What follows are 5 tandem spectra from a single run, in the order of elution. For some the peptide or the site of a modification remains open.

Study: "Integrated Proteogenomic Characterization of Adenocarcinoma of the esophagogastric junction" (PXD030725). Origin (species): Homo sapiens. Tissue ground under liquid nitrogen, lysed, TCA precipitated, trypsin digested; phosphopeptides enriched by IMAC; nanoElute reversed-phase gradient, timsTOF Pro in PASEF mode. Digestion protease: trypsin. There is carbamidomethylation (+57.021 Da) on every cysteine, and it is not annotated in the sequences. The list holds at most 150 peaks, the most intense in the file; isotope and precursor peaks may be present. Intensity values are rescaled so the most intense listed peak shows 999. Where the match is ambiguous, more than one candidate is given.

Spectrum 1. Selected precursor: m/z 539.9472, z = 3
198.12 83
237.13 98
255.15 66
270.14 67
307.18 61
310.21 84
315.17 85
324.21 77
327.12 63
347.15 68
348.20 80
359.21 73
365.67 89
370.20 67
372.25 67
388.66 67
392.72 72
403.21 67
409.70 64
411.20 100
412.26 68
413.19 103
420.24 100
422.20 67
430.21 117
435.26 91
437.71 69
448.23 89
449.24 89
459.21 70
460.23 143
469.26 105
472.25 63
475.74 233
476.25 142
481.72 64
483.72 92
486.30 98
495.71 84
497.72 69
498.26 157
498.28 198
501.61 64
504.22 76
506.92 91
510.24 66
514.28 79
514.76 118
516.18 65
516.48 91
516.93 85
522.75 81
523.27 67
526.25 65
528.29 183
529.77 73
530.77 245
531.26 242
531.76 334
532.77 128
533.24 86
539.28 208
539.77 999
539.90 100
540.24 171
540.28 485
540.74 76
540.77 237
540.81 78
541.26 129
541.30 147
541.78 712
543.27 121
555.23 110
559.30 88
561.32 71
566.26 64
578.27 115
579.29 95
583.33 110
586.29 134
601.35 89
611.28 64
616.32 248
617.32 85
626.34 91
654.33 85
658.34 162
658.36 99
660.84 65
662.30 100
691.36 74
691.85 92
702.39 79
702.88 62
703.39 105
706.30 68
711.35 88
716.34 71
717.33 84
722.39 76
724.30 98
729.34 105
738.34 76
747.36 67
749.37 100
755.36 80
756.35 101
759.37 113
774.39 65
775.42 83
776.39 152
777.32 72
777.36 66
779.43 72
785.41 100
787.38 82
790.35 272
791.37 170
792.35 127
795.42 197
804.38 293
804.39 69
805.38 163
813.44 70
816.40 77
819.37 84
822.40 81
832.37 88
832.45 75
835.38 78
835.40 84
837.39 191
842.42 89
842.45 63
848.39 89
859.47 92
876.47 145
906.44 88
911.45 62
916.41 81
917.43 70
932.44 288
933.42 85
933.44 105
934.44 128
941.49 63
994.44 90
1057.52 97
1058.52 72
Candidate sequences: no confident match

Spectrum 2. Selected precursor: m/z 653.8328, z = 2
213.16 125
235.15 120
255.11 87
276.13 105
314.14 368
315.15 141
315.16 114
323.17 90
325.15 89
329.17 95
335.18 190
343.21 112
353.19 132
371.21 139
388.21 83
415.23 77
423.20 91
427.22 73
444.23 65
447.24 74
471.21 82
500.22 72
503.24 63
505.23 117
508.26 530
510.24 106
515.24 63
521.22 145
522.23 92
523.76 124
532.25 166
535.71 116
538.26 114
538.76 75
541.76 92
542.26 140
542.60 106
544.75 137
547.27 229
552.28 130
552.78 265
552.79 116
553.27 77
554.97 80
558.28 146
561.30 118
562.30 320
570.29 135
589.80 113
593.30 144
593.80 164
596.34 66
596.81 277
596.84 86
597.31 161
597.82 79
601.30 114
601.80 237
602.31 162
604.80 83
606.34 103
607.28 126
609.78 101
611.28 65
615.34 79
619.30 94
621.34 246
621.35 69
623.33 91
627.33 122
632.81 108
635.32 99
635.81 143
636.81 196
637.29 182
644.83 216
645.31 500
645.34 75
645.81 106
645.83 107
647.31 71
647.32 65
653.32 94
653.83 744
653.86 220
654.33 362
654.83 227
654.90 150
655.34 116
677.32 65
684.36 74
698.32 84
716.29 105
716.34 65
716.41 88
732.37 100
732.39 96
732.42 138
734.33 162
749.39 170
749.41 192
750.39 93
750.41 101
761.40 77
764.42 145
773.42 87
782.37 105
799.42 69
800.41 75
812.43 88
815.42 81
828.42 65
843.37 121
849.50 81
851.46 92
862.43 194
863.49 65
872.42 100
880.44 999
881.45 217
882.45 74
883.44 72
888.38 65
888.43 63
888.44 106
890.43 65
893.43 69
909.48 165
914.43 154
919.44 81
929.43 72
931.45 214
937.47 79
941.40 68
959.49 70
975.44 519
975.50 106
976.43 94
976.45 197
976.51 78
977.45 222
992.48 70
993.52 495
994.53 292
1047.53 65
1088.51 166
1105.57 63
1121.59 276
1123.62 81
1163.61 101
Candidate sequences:
* NAQIMQLHHSK (confidence 99%)
Molecular formula: C55H91N19O16S | Precursor error: -7.8 ppm | Bond coverage: 8 of 10 | From protein: Superoxide dismutase [Mn], mitochondrial (SOD2, P04179)
Peak identities: 371.21 is y3; 508.26 is y4; 621.34 is y5; 749.41 is y6; 880.44 is y7; 993.52 is y8; 1121.59 is y9; 561.30 is y9^2; 596.81 is y10^2; 314.14 is b3; 558.28 is b5; 799.42 is b7; 353.19 is y3-H2O; 732.37 is y6-NH3; 862.43 is y7-H2O; 975.50 is y8-H2O; 552.28 is y9-H2O^2; 552.78 is y9-NH3^2; 782.37 is b7-NH3; 919.44 is b8-NH3; 644.83 is precursor-H2O^2; 645.31 is precursor-NH3^2; 653.83 is precursor^2; 388.21 is internal LHH; 444.23 is internal AQIM; 510.24 is internal MQLH; 645.81 is precursor-NH3^2 M+1; 654.33 is precursor^2 M+1; 654.83 is precursor^2 M+2; 655.34 is precursor^2 M+3; 881.45 is y7 M+1; 882.45 is y7 M+2; 976.51 is y8-H2O M+1; 994.53 is y8 M+1

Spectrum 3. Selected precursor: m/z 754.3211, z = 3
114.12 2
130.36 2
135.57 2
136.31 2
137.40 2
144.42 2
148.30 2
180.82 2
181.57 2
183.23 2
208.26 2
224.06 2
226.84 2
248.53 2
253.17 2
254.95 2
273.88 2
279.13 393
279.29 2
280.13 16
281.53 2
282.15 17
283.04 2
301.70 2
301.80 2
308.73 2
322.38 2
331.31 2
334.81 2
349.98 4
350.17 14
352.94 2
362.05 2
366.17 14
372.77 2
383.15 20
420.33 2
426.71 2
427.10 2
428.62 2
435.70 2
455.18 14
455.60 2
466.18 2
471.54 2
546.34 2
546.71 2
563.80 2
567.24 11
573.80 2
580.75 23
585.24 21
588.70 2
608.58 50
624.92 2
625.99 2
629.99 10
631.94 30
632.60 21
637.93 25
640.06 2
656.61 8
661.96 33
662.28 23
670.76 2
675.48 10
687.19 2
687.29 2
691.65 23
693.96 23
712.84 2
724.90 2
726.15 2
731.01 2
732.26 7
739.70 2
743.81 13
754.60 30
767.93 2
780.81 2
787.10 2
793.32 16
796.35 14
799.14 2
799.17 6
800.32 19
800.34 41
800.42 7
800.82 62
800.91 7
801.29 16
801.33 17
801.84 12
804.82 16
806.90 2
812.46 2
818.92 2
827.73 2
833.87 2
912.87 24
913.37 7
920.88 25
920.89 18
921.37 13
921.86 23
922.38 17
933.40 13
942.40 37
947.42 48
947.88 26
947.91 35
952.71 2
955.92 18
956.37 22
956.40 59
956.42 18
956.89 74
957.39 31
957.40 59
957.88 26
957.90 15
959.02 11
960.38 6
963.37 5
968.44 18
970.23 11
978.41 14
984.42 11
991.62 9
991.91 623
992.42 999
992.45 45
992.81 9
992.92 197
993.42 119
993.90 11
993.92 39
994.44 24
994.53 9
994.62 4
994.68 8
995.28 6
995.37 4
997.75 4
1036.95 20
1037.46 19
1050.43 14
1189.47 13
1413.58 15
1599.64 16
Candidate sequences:
* YCRPESQEHPEADPGSAAPY (confidence 90%)
Molecular formula: C96H137N27O35S | Precursor error: -3.4 ppm | Bond coverage: 7 of 19 | From protein: Signal transducer and activator of transcription 3 (STAT3, P40763)
Peak identities: 279.13 is y2; 350.17 is y3; 793.32 is b6; 1050.43 is b8; 1413.58 is b11; 1599.64 is b13; 800.32 is b13^2; 920.88 is b16^2; 956.40 is b17^2; 991.91 is b18^2; 585.24 is b9-H2O^2; 947.88 is b17-NH3^2; 280.13 is y2 M+1; 956.89 is b17^2 M+1; 957.40 is b17^2 M+2; 957.90 is b17^2 M+3; 992.42 is b18^2 M+1; 992.92 is b18^2 M+2; 993.42 is b18^2 M+3

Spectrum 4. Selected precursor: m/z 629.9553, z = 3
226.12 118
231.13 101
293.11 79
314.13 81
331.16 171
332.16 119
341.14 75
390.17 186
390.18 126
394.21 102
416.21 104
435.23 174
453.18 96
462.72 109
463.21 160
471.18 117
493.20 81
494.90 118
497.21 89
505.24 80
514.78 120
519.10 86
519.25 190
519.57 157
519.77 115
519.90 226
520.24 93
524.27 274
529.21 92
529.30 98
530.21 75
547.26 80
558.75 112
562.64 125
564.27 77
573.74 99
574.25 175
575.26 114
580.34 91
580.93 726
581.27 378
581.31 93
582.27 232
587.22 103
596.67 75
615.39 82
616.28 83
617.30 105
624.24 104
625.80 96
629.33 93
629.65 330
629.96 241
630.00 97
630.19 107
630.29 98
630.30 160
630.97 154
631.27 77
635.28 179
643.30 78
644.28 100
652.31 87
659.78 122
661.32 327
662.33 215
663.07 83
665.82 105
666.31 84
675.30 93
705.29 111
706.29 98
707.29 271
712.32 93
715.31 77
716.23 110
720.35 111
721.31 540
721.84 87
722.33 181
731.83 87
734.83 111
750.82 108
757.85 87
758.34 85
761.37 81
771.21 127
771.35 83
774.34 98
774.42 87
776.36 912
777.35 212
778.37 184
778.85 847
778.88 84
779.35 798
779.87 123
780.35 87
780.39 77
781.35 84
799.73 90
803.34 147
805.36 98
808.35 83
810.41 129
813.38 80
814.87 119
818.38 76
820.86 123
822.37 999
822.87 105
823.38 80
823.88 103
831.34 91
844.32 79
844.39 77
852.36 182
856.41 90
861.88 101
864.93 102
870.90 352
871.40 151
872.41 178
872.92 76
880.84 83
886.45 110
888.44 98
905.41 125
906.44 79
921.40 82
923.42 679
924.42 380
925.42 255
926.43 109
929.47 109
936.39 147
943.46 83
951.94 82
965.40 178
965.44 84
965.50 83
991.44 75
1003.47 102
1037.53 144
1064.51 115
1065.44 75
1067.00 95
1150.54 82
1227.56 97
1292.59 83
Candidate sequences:
* FPSPEYMIFDHEFTK (confidence 99%)
Molecular formula: C90H122N18O25S | Precursor error: -5.7 ppm | Bond coverage: 11 of 14 | From protein: General vesicular transport factor p115 (USO1, O60763)
Peak identities: 524.27 is y4; 661.32 is y5; 331.16 is y5^2; 776.36 is y6; 923.42 is y7; 665.82 is y10^2; 778.85 is y12^2; 822.37 is y13^2; 870.90 is y14^2; 580.93 is y14^3; 332.16 is b3; 721.31 is b6; 852.36 is b7; 965.44 is b8; 1227.56 is b10; 820.86 is b13^2; 231.13 is y2-NH3; 905.41 is y7-H2O; 1150.54 is y9-NH3; 813.38 is y13-H2O^2; 861.88 is y14-H2O^2; 629.96 is precursor^3; 390.17 is internal PEY; 574.25 is internal PSPEY; 705.29 is internal PSPEYM; 575.26 is internal PSPEY M+1; 630.29 is precursor^3 M+1; 662.33 is y5 M+1; 706.29 is internal PSPEYM M+1; 779.35 is y12^2 M+1; 822.87 is y13^2 M+1; 823.38 is y13^2 M+2; 823.88 is y13^2 M+3; 871.40 is y14^2 M+1; 924.42 is y7 M+1; 925.42 is y7 M+2; 926.43 is y7 M+3

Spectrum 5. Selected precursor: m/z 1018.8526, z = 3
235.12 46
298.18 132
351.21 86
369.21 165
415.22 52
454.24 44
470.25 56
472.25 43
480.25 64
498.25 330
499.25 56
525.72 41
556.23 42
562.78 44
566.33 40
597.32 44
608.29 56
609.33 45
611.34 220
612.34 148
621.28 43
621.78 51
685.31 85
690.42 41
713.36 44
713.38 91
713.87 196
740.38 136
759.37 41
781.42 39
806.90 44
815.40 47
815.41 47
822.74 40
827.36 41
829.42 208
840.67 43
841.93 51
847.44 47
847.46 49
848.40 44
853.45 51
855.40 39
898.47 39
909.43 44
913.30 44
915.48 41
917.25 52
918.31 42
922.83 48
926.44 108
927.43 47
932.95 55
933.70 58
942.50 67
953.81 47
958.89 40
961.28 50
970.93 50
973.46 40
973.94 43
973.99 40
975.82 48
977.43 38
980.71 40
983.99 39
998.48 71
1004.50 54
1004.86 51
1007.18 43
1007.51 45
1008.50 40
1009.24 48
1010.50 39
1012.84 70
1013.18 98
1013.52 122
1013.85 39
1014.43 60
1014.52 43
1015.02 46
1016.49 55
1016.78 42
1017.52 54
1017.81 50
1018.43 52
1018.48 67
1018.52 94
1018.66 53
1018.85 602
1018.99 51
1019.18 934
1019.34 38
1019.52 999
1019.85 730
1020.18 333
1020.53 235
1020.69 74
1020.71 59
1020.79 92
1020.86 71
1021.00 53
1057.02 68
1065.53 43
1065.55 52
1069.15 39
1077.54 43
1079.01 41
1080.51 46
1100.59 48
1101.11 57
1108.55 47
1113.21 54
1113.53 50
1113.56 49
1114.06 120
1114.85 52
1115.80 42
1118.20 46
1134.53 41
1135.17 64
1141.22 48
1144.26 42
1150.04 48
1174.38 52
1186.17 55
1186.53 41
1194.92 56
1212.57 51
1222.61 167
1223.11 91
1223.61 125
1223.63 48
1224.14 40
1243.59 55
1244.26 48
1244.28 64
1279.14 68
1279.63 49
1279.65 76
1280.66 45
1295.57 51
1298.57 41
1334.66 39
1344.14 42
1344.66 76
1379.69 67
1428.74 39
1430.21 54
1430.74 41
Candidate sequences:
* (+26.02)-LGTAEIEDAIADHPAVPESAVIGYPHDIK (confidence 40%)
* something unlisted (confidence 60%)
Peak identities: 609.33 is y5; 829.42 is y7; 415.22 is y7^2; 942.50 is y8; 713.38 is y13^2; 915.48 is y17^2; 1100.59 is y21^2; 1222.61 is y23^2; 1279.14 is y24^2; 298.18 is b3; 369.21 is b4; 498.25 is b5; 611.34 is b6; 740.38 is b7; 855.40 is b8; 926.44 is b9; 815.41 is b16^2; 1057.02 is b21^2; 1113.56 is b22^2; 1223.63 is b24^2; 1334.66 is y25-H2O^2; 351.21 is b4-H2O; 480.25 is b5-H2O; 1344.66 is b13-H2O; 998.48 is b20-H2O^2; 1012.84 is precursor-H2O^3; 1018.85 is precursor^3; 597.32 is internal PESAVI; 499.25 is b5 M+1; 612.34 is b6 M+1; 1013.18 is precursor-H2O^3 M+1; 1013.52 is precursor-H2O^3 M+2; 1013.85 is precursor-H2O^3 M+3; 1019.18 is precursor^3 M+1; 1019.52 is precursor^3 M+2; 1019.85 is precursor^3 M+3; 1114.06 is b22^2 M+1; 1223.11 is y23^2 M+1; 1223.61 is y23^2 M+2; 1279.65 is y24^2 M+1